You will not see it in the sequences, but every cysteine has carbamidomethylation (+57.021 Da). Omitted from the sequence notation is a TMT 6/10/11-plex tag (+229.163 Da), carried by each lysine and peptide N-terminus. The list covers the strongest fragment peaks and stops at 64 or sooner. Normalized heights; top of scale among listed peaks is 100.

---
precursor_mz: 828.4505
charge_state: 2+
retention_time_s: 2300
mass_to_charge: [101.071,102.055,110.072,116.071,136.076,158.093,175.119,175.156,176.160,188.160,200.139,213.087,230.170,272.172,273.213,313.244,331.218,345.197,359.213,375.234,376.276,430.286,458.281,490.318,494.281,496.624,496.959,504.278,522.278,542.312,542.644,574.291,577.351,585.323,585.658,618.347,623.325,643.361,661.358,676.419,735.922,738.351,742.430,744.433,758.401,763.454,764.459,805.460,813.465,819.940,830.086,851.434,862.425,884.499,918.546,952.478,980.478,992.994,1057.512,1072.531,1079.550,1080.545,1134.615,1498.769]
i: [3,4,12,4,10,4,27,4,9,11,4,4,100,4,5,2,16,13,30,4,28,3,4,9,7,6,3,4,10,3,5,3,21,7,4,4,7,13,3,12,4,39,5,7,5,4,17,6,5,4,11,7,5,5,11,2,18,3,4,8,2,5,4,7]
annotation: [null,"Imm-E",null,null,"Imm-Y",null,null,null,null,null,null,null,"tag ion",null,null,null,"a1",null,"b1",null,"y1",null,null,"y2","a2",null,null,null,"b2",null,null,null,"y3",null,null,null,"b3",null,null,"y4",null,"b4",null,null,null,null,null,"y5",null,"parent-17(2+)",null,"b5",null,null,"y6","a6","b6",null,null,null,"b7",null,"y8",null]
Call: EYTDLEVSNK
Conf.: 0.99
Bond coverage: 9 of 9
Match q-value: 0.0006
Precursor neutral mass: 1654.886 Da
Order taken from the database: none

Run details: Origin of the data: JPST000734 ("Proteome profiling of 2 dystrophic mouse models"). Biological source: Mus musculus. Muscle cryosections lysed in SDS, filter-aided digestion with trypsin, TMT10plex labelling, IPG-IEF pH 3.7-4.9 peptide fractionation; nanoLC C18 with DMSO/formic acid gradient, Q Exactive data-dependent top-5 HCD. Experimental condition: strain: C57BL/6 background; material: tibialis anterior muscle; health: mixed: healthy and Duchenne muscular dystrophy models; time: 80 weeks of age; multiplexed genotypes: wild type, mdx, mdx52 (3 mice each); fraction: IEF fraction 23. The peptides result from digestion with trypsin. MS2 spectra: HCD, acquired on Q Exactive.